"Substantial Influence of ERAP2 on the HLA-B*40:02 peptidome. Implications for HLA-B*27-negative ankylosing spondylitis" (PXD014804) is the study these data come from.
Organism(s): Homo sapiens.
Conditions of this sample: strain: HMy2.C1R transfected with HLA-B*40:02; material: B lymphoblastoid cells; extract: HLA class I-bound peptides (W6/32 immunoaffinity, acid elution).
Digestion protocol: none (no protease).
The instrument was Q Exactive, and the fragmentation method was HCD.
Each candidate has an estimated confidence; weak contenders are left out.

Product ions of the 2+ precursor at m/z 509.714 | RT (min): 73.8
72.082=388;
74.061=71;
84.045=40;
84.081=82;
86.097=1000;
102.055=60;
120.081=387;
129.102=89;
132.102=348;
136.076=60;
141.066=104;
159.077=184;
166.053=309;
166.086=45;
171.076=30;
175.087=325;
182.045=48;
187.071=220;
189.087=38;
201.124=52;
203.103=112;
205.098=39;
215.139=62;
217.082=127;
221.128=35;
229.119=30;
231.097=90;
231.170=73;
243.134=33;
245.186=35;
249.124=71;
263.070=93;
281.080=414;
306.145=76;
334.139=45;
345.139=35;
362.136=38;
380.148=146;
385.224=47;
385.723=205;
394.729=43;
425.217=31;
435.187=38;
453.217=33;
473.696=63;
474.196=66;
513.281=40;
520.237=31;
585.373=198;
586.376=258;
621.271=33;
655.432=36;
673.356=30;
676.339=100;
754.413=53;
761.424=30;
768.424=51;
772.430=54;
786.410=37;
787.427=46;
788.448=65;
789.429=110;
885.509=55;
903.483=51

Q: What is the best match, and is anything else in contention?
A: GEFTGFVDM(ox)
Confidence: 99%

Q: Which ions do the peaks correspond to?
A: immonium V 72.08, immonium T 74.06, immonium E-H2O 84.05, immonium E 102.06, immonium F 120.08, a2 159.08, y1 166.05, b2 187.07, y2-CH4SO 217.08, y2-H2O 263.07, y2 281.08, a3 306.15, b3 334.14, y3-H2O 362.14, y3 380.15, b4 435.19, internal FTGF 453.22, b5-H2O 474.20, y5-CH4SO 520.24, b6-H2O 621.27

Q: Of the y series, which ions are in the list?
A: y1, y2 and y3.

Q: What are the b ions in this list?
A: b2, b3 and b4.